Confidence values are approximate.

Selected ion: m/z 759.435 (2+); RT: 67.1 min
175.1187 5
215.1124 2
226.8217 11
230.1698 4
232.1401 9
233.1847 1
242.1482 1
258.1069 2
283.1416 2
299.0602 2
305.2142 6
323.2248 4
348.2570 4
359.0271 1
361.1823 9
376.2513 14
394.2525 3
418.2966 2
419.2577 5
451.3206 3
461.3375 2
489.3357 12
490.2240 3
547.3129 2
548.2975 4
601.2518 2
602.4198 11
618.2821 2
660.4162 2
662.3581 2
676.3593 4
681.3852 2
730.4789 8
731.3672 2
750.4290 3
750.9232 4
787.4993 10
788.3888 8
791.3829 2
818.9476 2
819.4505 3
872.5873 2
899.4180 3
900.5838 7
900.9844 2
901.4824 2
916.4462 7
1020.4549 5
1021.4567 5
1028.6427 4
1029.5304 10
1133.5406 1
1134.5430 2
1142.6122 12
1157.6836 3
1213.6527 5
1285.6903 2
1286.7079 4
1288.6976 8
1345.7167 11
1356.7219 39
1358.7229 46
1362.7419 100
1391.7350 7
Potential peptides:
1. [+304.2071]-ALLQGLQEEGR - confident, 99%
PTMs: a TMTpro tag on the N-terminus
Backbone bonds with an ion: 10 of 10
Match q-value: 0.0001
Interpreted peaks:
175.12  y1
215.11  y2-NH3
232.14  y2
305.21  cleaved tag
348.26  a1
361.18  y3
376.25  b1
461.34  a2
489.34  b2
490.22  y4
601.25  y5-NH3
602.42  b3
618.28  y5
730.48  b4
731.37  y6
750.43  parent-H2O²⁺
750.92  parent-NH3²⁺
787.50  b5
788.39  y7
872.59  a6
899.42  y8-NH3
900.58  b6
916.45  y8
1028.64  b7
1029.53  y9
1142.61  y10
1157.68  b8

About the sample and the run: For digestion, trypsin was used. Instrument for these spectra: Orbitrap Fusion Lumos.